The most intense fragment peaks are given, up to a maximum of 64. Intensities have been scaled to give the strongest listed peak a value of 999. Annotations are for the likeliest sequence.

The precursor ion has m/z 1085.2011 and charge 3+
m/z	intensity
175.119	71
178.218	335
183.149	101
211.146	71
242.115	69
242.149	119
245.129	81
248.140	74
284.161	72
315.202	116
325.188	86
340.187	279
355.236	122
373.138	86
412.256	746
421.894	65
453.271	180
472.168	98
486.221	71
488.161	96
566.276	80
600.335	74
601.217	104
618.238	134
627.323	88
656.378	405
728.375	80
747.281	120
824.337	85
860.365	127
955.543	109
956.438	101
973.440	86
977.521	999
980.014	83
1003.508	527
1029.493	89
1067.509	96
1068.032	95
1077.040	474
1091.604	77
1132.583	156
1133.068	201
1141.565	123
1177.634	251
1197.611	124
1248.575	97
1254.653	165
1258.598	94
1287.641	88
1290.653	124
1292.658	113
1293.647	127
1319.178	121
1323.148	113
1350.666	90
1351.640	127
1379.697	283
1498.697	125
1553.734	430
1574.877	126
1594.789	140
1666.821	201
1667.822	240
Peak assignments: 315.202 (y(3) +PAK), 412.256 (y(4) +P), 656.378 (y(6) +PF), 977.521 (y(9) +PSH), 1177.634 (y(11) +SL), 1292.658 (y(12) +D), 1379.697 (y(13) +S), 1553.734 (y(14) +C(pam)), 1666.821 (y(15) +L), 1003.508 (y(18)++ +PLE), 1077.040 (y(19)++ +F), 1197.611 (y(21)++ +LQ), 618.238 (b(6)), 747.281 (b(7) +E), 860.365 (b(8) +L), 973.440 (b(9) +L), 1248.575 (b(11) +QF), 1068.032 (y(19)-H2O++), 242.115 (b(3)-H2O), 472.168 (b(5)-NH3), 601.217 (b(6)-NH3), 183.149 (internal PL-CO), 211.146 (internal PL), 242.149 (internal LQ), 245.129 (internal FP), 340.187 (internal PLE), 355.236 (internal LLQ), 373.138 (internal NEE), 453.271 (internal PLEL), 486.221 (internal NEEL), 488.161 (internal DNEE), 566.276 (internal PSHPF), 1667.822 (y(15) 13C)
Plausible peptides:
1) ASTDNEELLQFPLELC(pam)SDSLPSHPFPPAK	90%
Molecular formula: C145H221N35O48S
Cleavages seen: 15 of 28
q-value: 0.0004
Source protein: C2 domain-containing protein 5 (C2CD5, Q86YS7)
Organism: Homo sapiens
Neutral mass: 3252.581 Da

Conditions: Organism: Homo sapiens. Recorded for this sample: strain: HEK-293T; material: cells; genotype: Flag-CDK4 overexpression; treatment: anti-Flag immunoprecipitation; time: 48 h after transfection; extract: Flag M2-agarose pull-down, SDS-PAGE. Enzyme: trypsin. Instrument and fragmentation method: Orbitrap Fusion Lumos, HCD.